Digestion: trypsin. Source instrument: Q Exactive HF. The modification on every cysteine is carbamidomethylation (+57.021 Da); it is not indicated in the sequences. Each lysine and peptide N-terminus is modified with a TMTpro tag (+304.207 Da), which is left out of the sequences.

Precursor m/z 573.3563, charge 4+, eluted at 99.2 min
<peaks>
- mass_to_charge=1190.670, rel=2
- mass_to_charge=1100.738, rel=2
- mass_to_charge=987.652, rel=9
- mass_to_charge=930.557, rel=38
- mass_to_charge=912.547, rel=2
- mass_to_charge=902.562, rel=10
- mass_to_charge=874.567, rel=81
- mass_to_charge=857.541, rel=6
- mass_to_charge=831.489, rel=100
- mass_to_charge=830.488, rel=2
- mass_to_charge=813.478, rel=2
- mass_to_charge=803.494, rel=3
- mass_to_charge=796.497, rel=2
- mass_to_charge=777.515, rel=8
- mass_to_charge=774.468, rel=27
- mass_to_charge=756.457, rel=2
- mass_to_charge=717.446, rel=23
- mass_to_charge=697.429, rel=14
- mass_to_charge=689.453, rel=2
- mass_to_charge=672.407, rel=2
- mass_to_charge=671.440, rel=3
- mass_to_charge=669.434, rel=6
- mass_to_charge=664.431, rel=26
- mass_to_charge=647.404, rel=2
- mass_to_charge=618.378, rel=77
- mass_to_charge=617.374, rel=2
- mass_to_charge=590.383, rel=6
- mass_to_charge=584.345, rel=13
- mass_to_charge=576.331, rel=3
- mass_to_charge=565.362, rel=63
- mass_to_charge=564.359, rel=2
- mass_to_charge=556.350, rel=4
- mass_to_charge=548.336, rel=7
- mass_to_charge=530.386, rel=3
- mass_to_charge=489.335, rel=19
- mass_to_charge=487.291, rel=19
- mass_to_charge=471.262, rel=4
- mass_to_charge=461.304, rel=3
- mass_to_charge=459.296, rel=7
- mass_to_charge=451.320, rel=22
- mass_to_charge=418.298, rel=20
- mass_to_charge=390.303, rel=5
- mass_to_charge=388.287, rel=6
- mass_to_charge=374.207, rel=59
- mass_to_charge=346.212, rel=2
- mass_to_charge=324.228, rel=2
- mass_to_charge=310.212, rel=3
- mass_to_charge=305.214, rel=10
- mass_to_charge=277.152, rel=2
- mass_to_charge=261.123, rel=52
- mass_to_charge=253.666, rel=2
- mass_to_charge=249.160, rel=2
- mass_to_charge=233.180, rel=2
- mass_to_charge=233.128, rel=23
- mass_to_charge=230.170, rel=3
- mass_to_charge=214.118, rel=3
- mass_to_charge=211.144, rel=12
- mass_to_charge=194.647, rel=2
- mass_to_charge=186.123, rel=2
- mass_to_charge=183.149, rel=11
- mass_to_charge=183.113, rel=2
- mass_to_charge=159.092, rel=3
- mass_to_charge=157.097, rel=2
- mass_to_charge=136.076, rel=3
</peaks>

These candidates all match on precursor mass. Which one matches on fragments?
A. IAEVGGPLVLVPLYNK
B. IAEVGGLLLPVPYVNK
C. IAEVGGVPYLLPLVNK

IAEVGGVPYLLPLVNK, choice C.

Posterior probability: 99%
Annotation:
imm Y	136.076
int(VG)	157.097
int(LP-CO)	183.149
int(VN-CO)	186.123
int(LP)	211.144
int(VN)	214.118
int(PY-CO)	233.128
int(YL-CO)	249.160
int(PY)	261.123
int(YL)	277.152
intact tag	305.214
int(PLV)	310.212
int(LLP)	324.228
int(PYL)	374.207
a(1)	390.303
b(1)	418.298
y(1)	451.320
int(PYLL)	487.291
b(2)	489.335
y(2)-NH3	548.336
y(2)	565.362
int(PYLLP)	584.345
a(3)	590.383
b(3)	618.378
y(3)-NH3	647.404
y(3)	664.431
a(4)	689.453
int(PYLLPL)	697.429
b(4)	717.446
b(5)-H2O	756.457
b(5)	774.468
y(4)	777.515
a(6)	803.494
b(6)-H2O	813.478
b(6)	831.489
y(5)-NH3	857.541
y(5)	874.567
a(7)	902.562
b(7)-H2O	912.547
b(7)	930.557
y(6)	987.652
y(7)	1100.738
b(9)	1190.670